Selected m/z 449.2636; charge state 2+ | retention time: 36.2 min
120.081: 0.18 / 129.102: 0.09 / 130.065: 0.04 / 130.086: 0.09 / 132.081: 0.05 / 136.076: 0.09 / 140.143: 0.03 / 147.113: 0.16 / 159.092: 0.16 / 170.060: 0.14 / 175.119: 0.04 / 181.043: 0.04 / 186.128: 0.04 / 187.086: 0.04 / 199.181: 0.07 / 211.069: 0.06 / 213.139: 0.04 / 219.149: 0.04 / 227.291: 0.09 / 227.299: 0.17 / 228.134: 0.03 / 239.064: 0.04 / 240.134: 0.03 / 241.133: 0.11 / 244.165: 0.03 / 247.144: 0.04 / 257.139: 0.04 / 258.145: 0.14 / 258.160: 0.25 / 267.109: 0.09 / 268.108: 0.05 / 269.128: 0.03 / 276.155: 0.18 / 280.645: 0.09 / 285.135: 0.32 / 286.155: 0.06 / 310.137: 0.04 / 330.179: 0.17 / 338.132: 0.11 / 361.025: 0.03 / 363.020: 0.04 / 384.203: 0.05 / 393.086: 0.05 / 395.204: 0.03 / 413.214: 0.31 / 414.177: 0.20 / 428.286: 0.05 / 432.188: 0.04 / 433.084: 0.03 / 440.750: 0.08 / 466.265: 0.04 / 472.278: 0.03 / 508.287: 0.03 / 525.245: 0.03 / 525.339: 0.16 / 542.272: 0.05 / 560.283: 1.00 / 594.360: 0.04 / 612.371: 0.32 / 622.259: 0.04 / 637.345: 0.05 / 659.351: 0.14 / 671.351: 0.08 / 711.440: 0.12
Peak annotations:
y1-H2O: 129.10
y1-NH3: 130.09
y1: 147.11
imm. W: 159.09
a2: 258.16
b2: 286.16
y4: 428.29
parent-NH3 2+: 440.75
y5: 525.34
y6-H2O: 594.36
y6: 612.37
y7: 711.44
Suggested sequence: WVSPPALK
ID confidence: very high
Mods: none
Formula: C44H68N10O10
Precursor error: +0.7 ppm
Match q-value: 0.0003
Organism: Homo sapiens
Measured neutral mass: 896.513 Da
Order taken from the database: P5-L7

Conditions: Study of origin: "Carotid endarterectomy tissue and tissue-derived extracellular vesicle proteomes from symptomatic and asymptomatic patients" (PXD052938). Sample from Homo sapiens. Proteolysis was carried out with trypsin. Data were collected with HCD fragmentation on Orbitrap Exploris 480.